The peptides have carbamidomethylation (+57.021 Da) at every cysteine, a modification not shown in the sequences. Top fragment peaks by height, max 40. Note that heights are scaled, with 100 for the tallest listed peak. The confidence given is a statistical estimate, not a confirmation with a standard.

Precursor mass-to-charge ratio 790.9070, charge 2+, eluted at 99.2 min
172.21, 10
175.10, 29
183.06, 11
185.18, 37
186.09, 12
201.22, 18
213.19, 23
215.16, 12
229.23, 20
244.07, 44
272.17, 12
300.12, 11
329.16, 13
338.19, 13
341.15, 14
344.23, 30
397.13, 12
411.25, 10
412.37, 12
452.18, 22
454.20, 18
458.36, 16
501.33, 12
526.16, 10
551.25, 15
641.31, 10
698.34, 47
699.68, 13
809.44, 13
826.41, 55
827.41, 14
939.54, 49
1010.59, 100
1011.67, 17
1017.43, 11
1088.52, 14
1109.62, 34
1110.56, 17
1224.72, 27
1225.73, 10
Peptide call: GADLDVALQFVNYR
Reliability: 0.99
Not ruled out: none
Modified residues: none
Elemental formula: C71H109N19O22
Mass error: -0.0 ppm
Intensity explained: 62%
Protein: Nucleotide-binding protein MSMEG_1165 (MSMEG_1165, A0QRM0)
Protein's organism: Mycolicibacterium smegmatis
Residues whose order the peaks leave open: G1-D3
Assigned peaks:
m/z 175.10: y1
m/z 338.19: y2
m/z 452.18: y3
m/z 551.25: y4
m/z 698.34: y5
m/z 826.41: y6
m/z 939.54: y7
m/z 1010.59: y8
m/z 1109.62: y9
m/z 1224.72: y10
m/z 244.07: b3
m/z 809.44: y6-17
m/z 454.20: b5-18
m/z 329.16: a4
m/z 827.41: y6+i
m/z 1011.67: y8+i
m/z 1110.56: y9+i
m/z 1225.73: y10+i

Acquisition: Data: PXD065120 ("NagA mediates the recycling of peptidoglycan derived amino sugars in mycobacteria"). The sample was taken from Mycolicibacterium smegmatis. Digestion of the proteins employed trypsin. Source instrument: Orbitrap Fusion. Low-resolution MS/MS; allow 0.5 m/z on fragment masses.